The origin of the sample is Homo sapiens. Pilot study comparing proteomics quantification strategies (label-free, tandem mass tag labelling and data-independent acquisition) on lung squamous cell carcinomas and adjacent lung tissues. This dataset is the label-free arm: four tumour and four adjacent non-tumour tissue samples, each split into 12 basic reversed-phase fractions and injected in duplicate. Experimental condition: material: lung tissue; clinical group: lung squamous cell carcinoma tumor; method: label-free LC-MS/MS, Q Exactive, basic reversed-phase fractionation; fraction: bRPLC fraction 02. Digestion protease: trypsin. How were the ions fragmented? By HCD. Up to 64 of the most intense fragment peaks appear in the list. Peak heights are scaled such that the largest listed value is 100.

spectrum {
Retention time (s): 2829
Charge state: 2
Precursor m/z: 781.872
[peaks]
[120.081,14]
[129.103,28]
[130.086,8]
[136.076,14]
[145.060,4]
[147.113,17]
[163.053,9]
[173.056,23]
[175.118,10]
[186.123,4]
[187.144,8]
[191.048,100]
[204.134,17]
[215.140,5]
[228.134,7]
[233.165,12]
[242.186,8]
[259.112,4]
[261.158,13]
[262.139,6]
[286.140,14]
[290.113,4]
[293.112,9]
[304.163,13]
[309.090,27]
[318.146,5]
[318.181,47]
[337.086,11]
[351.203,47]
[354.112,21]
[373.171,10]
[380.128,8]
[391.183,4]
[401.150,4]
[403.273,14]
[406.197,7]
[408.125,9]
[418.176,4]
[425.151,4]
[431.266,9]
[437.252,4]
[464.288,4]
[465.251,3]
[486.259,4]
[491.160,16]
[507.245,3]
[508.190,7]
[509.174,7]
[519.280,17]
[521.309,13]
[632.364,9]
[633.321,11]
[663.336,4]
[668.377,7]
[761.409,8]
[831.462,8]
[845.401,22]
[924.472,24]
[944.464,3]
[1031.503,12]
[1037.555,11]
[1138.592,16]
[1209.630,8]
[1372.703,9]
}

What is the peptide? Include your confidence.
(carb)-M(ox)YATIYELKEDK
ID confidence: confident
Alternative assignments: none found

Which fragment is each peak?
191.048 is b(1) | 129.103 is y(1)-H2O | 924.472 is y(7) | 354.112 is b(2) | 147.113 is y(1) | 519.280 is y(4) | 1138.592 is y(9) | 136.076 is immonium Y | 1037.555 is y(8) | 373.171 is y(3)-H2O | 163.053 is a(1) | 632.364 is y(5) | 1372.703 is y(11) | 1209.630 is y(10) | 761.409 is y(6) | 130.086 is y(1)-NH3 | 406.197 is int(IYE) | 508.190 is b(4)-H2O | 262.139 is y(2) | 391.183 is y(3) | 425.151 is b(3) | 486.259 is int(LKED) | 290.113 is b(2)-CH4SO | 507.245 is int(TIYE)

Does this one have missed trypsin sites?
After K9; 1 in total.

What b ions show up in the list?
b1, b2 and b3.

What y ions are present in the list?
y1, y2, y3, y4, y5, y6, y7, y8, y9, y10 and y11.

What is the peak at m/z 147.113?
m/z 147.113 is due to y(1), that is, the last residue (K), charge 1+.